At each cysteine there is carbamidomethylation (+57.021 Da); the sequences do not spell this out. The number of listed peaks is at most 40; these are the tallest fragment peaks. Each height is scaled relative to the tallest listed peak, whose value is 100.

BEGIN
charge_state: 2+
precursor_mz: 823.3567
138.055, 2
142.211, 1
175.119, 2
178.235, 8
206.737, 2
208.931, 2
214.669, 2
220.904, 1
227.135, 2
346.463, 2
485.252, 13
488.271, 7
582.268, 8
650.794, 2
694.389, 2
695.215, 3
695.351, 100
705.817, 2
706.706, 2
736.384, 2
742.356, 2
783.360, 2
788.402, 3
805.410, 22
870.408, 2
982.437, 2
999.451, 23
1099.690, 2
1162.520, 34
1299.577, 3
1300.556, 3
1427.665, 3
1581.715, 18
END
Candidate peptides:
1) AM(+15.99)QHYEQAADYFR: 99%
Modified residues: oxidation on M2
Precursor mass error: -0.1 ppm
Cleavages seen: 7 of 12
Precursor neutral mass: 1644.699 Da
Order taken from the database: A1-Q3, A8-D10, Y11-F12
Fragment matches: 175.119 is y1 | 485.252 is y3 | 582.268 is y4-H2O | 705.817 is y11-NH3^2+ | 742.356 is y6 | 870.408 is y7 | 982.437 is y8-NH3 | 999.451 is y8 | 1162.520 is y9 | 1299.577 is y10

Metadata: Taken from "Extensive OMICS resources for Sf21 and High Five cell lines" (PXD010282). Species listed for the study: Spodoptera frugiperda and Trichoplusia ni. Sample conditions: strain: High Five; material: cells; extract: tryptic peptides, high pH reversed-phase prefractionated; method: MaxQuant Andromeda peak list, HCD FTMS. Proteins were digested with trypsin. Where isotope peaks gave a fragment's charge, it was converted to its singly charged m/z.